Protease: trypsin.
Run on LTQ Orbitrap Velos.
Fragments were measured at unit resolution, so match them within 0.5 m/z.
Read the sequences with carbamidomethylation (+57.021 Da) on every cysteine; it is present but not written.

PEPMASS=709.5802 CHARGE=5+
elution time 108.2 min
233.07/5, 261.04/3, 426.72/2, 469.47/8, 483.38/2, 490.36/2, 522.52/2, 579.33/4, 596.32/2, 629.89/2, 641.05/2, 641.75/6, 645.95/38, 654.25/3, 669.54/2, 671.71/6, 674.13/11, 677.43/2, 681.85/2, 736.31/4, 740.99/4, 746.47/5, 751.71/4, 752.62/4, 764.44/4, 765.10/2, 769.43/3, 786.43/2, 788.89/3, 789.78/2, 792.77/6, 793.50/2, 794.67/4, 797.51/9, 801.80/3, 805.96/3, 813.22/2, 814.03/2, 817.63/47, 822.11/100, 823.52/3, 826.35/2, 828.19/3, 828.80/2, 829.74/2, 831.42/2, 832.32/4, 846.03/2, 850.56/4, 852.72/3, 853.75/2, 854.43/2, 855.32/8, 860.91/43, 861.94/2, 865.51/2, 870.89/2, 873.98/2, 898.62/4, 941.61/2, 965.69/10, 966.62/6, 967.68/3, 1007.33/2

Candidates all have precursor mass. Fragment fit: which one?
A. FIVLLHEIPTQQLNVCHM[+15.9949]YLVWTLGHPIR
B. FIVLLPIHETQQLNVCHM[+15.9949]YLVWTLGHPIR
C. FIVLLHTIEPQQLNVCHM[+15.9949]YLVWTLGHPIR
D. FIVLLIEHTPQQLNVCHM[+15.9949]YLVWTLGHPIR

A
Per candidate, the matched b and y ions number 23 for A, 17 for B, 18 for C and 20 for D.

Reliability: 98%
What each peak is: 579.33 = y5 | 793.50 = y7 | 860.91 = y21^3 | 261.04 = b2 | 965.69 = b8 | 233.07 = a2 | 966.62 = b8 isotope